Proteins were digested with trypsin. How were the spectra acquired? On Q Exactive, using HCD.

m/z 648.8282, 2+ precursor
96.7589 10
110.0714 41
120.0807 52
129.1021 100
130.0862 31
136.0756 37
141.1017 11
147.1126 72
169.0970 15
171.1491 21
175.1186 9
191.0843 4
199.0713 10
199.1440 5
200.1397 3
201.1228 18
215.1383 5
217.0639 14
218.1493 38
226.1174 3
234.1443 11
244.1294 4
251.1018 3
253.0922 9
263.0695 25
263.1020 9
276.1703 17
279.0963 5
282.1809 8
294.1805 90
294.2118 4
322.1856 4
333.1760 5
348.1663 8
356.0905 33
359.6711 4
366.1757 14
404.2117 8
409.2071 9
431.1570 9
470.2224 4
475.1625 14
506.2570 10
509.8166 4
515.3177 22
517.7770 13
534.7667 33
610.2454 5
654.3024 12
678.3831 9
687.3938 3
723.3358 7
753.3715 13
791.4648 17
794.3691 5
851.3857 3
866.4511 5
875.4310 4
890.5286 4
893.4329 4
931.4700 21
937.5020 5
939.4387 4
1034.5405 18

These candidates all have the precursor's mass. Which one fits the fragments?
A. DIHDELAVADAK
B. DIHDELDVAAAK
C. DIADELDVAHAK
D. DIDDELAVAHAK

A. Matched ions (b and y): 11 for A, 8 for B, 3 for C and 3 for D.

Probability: 0.99
Annotated peaks:
ion	m/z
imm H	110.07
y1-H2O	129.10
y1-NH3	130.09
y1	147.11
y2-H2O	200.14
a2	201.12
y2	218.15
y3	333.18
b3-H2O	348.17
b3	366.18
y4	404.21
y10²⁺	534.77
b5	610.25
b6	723.34
b7	794.37
b8-H2O	875.43
b8	893.43
y9	931.47